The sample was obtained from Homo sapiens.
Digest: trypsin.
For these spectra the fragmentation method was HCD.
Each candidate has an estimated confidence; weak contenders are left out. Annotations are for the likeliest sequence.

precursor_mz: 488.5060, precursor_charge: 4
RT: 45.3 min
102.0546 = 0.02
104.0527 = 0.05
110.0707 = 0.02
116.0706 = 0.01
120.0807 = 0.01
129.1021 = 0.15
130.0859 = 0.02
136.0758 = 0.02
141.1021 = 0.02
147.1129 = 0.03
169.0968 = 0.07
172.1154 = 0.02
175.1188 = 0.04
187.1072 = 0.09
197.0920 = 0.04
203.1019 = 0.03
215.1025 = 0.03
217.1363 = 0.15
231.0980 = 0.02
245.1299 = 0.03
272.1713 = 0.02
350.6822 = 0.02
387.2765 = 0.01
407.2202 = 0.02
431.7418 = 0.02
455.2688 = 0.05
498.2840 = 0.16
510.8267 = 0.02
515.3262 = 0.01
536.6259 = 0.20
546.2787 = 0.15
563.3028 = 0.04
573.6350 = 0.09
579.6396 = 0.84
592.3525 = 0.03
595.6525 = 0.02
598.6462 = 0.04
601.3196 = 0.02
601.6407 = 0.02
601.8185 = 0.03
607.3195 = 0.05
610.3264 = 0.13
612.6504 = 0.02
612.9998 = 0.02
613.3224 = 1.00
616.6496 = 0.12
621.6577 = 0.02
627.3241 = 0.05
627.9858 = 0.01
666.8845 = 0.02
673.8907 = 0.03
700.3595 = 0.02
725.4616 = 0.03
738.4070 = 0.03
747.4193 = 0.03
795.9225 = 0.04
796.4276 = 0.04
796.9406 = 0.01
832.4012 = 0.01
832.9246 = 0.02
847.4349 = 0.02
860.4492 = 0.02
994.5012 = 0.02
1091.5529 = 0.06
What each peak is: y1+ +R = 175.1188, y4+ +QVL = 515.3262, y6+ +PL = 725.4616, y10+++ = 455.2688, y11+++ +E = 498.2840, y12+++ +D = 536.6259, y13+++ +E = 579.6396, y14+++ +T = 613.3224, b2+ +(+42.01)-AT = 215.1025, b13++ = 832.4012, y8-NH3++ = 510.8267, y9-NH3++ = 592.3525, y10-NH3++ = 673.8907, y11-NH3++ = 738.4070, y12-NH3++ = 795.9225, y13-NH3++ = 860.4492, b2-H2O+ = 197.0920, a2+ = 187.1072, internal TE-CO = 203.1019, internal TE = 231.0980, E immonium = 102.0546, Y immonium = 136.0758, y12-NH3++ isotope = 796.4276
Likeliest peptide: (+42.01)-ATEDEYYRRPLQVLR 99%
PTMs: acetylation on the N-terminus
Calculated monoisotopic mass: 1949.9959 Da
Precursor mass error: -0.5 ppm
Species: Homo sapiens
Precursor neutral mass: 1949.995 Da